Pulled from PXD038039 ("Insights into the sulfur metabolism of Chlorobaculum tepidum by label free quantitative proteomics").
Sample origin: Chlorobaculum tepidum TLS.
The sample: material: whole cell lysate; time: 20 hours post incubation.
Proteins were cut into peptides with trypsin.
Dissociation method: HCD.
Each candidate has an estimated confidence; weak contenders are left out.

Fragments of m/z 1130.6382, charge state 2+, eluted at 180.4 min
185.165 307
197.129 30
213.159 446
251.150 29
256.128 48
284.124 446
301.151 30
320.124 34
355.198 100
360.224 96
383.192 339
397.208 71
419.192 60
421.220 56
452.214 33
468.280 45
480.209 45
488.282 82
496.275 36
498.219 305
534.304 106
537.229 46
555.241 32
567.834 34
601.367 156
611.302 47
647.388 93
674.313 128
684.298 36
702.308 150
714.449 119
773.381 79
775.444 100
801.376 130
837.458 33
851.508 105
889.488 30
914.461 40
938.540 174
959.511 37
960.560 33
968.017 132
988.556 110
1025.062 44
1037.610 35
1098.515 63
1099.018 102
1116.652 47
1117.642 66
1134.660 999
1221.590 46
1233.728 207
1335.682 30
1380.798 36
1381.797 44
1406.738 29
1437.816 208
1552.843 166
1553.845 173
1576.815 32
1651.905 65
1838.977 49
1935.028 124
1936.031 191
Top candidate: VILPGEVDGFVPVSHLLQGGVK [99%]
Chemical formula: C105H170N26O29; Monoisotopic mass: 2259.2627 Da; Precursor error: -0.4 ppm; Bond coverage: 15 of 21; Termini: one end was not made by the enzyme
Peak assignments: 1134.660 y11, 284.124 PGE internal, 213.159 b2, 383.192 PGEV internal, 185.165 a2, 498.219 PGEVD internal, 1437.816 y14, 1233.728 y12, 1936.031 y19 isotope, 938.540 y9, 1553.845 y15 isotope, 1552.843 y15, 601.367 y6, 968.017 y19^2+, 1935.028 y19, 714.449 y7, 534.304 PVSHL internal, 851.508 y8, 360.224 y4, 647.388 PVSHLL internal, 488.282 y5, 397.208 LPGE internal, 1117.642 y11-NH3, 1651.905 y16, 419.192 VDGF internal, 421.220 PVSH internal, 1116.652 y11-H2O, 1381.797 y13 isotope, 959.511 y19-NH3^2+, 1380.798 y13, 1037.610 y10, 320.124 DGF internal, 567.834 y11^2+, 555.241 PGEVDG internal, 197.129 VP internal, 251.150 HL internal